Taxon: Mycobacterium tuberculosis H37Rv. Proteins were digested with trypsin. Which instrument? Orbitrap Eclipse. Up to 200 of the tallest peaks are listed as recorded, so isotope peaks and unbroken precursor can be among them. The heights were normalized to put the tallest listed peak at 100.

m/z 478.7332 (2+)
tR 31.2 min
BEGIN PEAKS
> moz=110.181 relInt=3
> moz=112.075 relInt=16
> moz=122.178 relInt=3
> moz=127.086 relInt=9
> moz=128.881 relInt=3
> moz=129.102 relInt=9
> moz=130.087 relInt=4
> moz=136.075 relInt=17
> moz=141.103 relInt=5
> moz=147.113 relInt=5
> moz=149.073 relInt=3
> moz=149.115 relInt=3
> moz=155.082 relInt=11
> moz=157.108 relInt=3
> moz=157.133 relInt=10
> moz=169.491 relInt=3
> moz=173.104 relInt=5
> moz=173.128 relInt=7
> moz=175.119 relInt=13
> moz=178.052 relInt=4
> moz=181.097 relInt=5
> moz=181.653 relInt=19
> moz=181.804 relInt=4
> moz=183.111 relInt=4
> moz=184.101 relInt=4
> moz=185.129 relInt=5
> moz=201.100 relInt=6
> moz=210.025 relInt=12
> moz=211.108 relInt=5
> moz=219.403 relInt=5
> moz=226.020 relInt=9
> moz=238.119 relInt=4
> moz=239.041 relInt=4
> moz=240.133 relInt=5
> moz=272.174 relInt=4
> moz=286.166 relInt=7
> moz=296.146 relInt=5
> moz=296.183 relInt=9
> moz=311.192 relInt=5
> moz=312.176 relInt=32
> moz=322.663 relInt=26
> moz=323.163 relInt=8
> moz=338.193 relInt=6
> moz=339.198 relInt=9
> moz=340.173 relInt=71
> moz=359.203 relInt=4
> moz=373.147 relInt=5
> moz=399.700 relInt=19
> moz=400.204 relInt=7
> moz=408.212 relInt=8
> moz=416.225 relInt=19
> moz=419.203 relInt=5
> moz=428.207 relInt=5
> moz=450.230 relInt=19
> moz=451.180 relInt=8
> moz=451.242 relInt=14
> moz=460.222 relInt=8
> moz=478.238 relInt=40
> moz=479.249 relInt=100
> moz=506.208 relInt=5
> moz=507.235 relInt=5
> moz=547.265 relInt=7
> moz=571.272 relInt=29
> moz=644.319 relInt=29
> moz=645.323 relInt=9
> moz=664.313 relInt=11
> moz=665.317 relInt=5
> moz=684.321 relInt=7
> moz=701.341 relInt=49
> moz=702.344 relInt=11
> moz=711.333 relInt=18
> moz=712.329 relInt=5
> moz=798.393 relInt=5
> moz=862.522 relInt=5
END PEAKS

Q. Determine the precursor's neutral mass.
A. First m/z − 1.00728, then × 2: 955.452 Da.

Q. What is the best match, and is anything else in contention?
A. TGPGPMGPSR [secure, 99%]

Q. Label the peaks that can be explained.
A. [(701.341, "y7+"), (644.319, "y6+"), (322.663, "y6++"), (416.225, "y4+"), (399.700, "y8++"), (175.119, "y1+"), (702.344, "y7+ 13C"), (645.323, "y6+ 13C"), (323.163, "y6++ 13C"), (547.265, "y5+"), (400.204, "y8++ 13C"), (419.203, "y9-H2O++"), (798.393, "y8+"), (428.207, "y9++"), (238.119, "b3-H2O+"), (359.203, "y3+"), (157.108, "y1-H2O+")]

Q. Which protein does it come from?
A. Probable enoyl-CoA hydratase EchA5 (Enoyl hydrase) (Unsaturated acyl-CoA hydratase) (Crotonase) (echA5, I6Y4E8), residues 80 to 89.

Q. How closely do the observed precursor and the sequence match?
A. The computed m/z is 478.7346; the error is therefore -2.8 ppm.

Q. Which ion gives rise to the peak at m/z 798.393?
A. m/z 798.393 is labelled y8+, which refers to the last 8 residues (PGPMGPSR), charge 1+.